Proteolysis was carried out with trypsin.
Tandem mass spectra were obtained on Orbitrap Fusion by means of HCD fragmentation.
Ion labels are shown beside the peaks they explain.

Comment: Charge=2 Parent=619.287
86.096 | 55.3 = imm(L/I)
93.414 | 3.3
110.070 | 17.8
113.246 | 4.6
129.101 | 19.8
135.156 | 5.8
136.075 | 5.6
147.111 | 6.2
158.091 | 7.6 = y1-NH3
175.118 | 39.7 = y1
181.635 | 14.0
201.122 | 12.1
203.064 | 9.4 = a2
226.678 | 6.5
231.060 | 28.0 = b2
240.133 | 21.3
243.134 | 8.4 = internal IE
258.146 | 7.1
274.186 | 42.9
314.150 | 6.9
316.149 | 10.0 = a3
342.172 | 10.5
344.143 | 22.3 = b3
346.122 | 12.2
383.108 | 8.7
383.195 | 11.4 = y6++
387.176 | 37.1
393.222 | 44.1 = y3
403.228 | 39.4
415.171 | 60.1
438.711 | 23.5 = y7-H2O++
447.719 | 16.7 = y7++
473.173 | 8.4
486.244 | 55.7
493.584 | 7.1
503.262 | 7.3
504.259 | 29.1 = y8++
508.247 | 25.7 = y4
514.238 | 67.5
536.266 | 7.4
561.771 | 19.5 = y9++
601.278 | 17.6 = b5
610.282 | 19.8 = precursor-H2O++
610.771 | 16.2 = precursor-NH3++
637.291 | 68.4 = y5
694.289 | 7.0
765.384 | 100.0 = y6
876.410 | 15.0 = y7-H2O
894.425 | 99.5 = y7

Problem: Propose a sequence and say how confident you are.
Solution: DDIEKEDAFR [0.99]

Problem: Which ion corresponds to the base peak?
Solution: That peak, m/z 765.384, is y6: the last 6 residues (KEDAFR), charge 1+.

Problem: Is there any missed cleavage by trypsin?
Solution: 1, after K5.